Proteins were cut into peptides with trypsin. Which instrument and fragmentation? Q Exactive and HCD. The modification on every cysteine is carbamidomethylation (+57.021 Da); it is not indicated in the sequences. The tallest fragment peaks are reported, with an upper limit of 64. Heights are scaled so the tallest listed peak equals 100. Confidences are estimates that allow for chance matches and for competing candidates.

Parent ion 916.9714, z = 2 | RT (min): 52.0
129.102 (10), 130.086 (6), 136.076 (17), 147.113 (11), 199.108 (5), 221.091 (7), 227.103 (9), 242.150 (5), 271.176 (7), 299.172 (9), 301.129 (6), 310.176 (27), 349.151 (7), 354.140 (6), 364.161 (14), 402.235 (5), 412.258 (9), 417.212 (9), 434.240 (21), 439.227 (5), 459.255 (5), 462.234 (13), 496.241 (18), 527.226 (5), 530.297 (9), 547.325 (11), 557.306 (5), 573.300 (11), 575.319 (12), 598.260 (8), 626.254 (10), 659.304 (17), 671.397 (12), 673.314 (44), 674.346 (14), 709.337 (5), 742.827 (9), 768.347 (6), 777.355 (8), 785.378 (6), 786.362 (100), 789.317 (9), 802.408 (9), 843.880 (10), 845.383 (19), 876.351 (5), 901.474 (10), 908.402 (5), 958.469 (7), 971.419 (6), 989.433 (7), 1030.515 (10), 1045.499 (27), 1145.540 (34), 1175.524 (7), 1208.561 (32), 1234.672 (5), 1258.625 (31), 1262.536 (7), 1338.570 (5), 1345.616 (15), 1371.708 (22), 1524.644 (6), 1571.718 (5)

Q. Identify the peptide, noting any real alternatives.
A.
1. YGAGLLIDEVQTGGGPTGK: 0.99

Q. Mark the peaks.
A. {"147.113": "y_1", "402.235": "y_4", "459.255": "y_5", "573.300": "y_7", "674.346": "y_8", "802.408": "y_9", "901.474": "y_10", "1030.515": "y_11", "1145.540": "y_12", "1258.625": "y_13", "1371.708": "y_14", "221.091": "b_2", "349.151": "b_4", "462.234": "b_5", "575.319": "b_6", "129.102": "y_1-H2O", "130.086": "y_1-NH3", "785.378": "y_9-NH3", "557.306": "b_6-H2O", "434.240": "a_5", "547.325": "a_6", "242.150": "int. AGL", "299.172": "int. GAGL", "136.076": "imm Y"}
Probably co-isolated: FDPEHYSIWYGEYK, 2+, precursor 917.41. Ions: y_2 310.176, y_4 496.241, b_5 626.254, y_5 659.304, b_6 789.317, y_6 845.383, b_7 876.351, y_7 958.469, b_8 989.433, y_8 1045.499, y_9 1208.561, b_10 1338.570, y_10 1345.616, b_12 1524.644, y_12 1571.718